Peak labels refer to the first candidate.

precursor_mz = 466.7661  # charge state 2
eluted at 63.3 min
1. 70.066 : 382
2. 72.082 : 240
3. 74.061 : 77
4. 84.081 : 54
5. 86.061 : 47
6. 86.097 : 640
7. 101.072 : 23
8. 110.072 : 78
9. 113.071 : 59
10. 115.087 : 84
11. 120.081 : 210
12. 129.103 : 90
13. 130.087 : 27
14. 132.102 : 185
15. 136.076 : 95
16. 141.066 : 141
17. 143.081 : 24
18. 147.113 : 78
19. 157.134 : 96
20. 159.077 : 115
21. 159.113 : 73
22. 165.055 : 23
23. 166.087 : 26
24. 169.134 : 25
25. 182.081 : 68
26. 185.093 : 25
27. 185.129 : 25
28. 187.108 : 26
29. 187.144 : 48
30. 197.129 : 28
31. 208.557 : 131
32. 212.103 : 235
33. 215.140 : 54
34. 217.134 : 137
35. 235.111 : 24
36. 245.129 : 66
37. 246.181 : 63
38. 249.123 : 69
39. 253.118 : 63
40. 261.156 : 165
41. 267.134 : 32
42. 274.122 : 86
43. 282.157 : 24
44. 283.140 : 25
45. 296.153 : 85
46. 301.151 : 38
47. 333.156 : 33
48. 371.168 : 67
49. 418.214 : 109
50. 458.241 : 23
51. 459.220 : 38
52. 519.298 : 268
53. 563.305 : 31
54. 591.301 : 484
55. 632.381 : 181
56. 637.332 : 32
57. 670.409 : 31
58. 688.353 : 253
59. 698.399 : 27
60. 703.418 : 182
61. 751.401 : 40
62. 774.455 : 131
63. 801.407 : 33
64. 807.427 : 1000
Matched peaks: [(147.113, "y1"), (246.181, "y2"), (519.298, "y5"), (632.381, "y6"), (703.418, "y7"), (774.455, "y8"), (159.077, "b2"), (301.151, "b4"), (129.103, "y1-H2O"), (130.087, "y1-NH3"), (141.066, "b2-H2O"), (212.103, "b3-H2O"), (283.140, "b4-H2O"), (274.122, "int LGC"), (72.082, "Imm-V"), (74.061, "Imm-T"), (84.081, "Imm-K-NH3"), (86.097, "Imm-L/I")]
Possible sequences: {"GTAALGCLVK": "almost certain, 99%"}
Modified residues: none | Theoretical neutral mass: 931.5161 Da | Error: +1.7 ppm | Matched intensity: 36% | Backbone bonds with an ion: 6 of 9 | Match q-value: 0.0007 | Neutral mass: 931.518 Da | Order not shown by the fragments: G1-T2, G6-L8

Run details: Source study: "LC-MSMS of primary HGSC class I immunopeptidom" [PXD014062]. The sample under study is from Homo sapiens. Sample details: material: ovarian tumor tissue; clinical group: high-grade serous ovarian carcinoma; extract: MHC class I immunoprecipitated peptides (W6/32). No protease was added before measurement. The spectra were recorded on Q Exactive HF.